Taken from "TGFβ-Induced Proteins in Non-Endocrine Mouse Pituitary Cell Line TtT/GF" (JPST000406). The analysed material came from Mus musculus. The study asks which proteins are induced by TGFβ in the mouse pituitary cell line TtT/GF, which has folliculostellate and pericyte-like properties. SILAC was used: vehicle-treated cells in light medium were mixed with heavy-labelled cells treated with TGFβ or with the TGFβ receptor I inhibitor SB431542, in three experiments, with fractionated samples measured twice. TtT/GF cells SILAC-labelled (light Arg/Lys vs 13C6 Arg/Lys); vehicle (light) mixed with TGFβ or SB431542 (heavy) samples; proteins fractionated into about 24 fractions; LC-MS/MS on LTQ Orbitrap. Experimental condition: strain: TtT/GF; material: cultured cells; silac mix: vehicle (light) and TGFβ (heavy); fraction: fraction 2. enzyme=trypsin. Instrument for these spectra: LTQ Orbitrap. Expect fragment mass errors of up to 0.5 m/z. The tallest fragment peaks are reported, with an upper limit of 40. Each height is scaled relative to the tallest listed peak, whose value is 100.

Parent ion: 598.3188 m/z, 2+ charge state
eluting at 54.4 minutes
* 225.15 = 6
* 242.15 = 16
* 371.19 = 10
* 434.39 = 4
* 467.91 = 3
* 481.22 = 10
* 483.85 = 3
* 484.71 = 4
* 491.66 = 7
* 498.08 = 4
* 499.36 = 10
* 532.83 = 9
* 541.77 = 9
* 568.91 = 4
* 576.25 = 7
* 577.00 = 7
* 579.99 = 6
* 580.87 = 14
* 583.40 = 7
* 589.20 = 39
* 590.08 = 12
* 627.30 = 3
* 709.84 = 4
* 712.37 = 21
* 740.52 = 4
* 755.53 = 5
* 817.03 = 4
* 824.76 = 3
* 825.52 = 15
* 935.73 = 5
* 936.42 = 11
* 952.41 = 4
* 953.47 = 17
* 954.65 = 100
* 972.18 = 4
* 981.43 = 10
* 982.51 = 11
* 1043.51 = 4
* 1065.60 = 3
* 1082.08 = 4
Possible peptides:
1. IQELEDMLAK(+6) - 99%
Monoisotopic mass: 1194.6262 Da
Precursor error: -2.6 ppm
Matched intensity: 59%
Bond coverage: 6 of 9
Observed mass: 1194.623 Da
Order taken from the database: D6-A9
Peak assignments: 954.65 y8; 589.20 p-H2O^2; 712.37 y6; 242.15 b2; 825.52 y7; 936.42 y8-H2O; 371.19 b3; 541.77 y9^2; 532.83 y9-H2O^2; 583.40 y5; 225.15 b2-NH3; 1043.51 b9; 1065.60 y9-NH3